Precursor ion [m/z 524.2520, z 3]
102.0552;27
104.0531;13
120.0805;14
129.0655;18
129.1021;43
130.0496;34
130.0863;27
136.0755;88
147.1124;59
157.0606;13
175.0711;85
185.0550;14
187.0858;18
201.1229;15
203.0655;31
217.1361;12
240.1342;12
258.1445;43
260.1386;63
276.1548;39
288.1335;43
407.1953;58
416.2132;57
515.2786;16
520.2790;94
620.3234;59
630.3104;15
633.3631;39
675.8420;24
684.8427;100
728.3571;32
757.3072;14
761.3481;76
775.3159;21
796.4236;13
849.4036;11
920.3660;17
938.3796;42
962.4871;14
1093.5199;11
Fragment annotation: 147.11 is y1 +K | 276.15 is y2 +E | 407.20 is y3 +M | 520.28 is y4 +L | 633.36 is y5 +I | 796.42 is y6 +Y | 620.32 is y10++ | 684.84 is y11++ +E | 728.36 is y12++ +S | 203.07 is b2 +DS | 775.32 is b7 | 938.38 is b8 +Y | 129.10 is y1-H2O | 130.09 is y1-NH3 | 258.14 is y2-H2O | 675.84 is y11-H2O++ | 185.06 is b2-H2O | 757.31 is b7-H2O | 920.37 is b8-H2O | 175.07 is a2 | 102.06 is immonium E | 104.05 is immonium M | 136.08 is immonium Y
Candidate: DSEERASYILMEK
Estimated confidence: high, 99%
Close rivals: none
PTMs: none; Calculated monoisotopic mass: 1569.7345 Da; Mass error: -0.2 ppm; Backbone bonds with an ion: 9 of 12; Protein: Glutathione synthetase (GSS, P48637); Species: Homo sapiens

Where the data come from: The analysed material came from Homo sapiens. The digestion used trypsin. Fragmentation used: HCD.